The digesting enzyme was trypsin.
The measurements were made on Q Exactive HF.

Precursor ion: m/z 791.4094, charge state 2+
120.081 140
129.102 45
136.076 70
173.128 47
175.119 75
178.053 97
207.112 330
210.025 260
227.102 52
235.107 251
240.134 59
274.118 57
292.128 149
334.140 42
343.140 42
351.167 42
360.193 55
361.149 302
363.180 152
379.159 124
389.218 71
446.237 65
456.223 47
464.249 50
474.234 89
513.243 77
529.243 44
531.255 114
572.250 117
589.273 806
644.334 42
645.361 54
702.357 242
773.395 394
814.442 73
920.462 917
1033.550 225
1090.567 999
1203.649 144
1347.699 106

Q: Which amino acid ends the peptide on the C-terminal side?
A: Arginine, R.

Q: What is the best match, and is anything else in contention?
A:
#1 SFGSIGIFAIPEMGR (99%)

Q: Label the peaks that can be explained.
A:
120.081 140 imm F
129.102 45 none
136.076 70 none
173.128 47 none
175.119 75 y1
178.053 97 none
207.112 330 a2
210.025 260 none
227.102 52 internal PE
235.107 251 b2
240.134 59 none
274.118 57 b3-H2O
292.128 149 b3
334.140 42 none
343.140 42 none
351.167 42 a4
360.193 55 none
361.149 302 b4-H2O
363.180 152 y3
379.159 124 b4
389.218 71 internal GIFA
446.237 65 none
456.223 47 none
464.249 50 none
474.234 89 b5-H2O
513.243 77 none
529.243 44 none
531.255 114 b6-H2O
572.250 117 y5-NH3
589.273 806 y5
644.334 42 b7-H2O
645.361 54 none
702.357 242 y6
773.395 394 y7
814.442 73 none
920.462 917 y8
1033.550 225 y9
1090.567 999 y10
1203.649 144 y11
1347.699 106 y13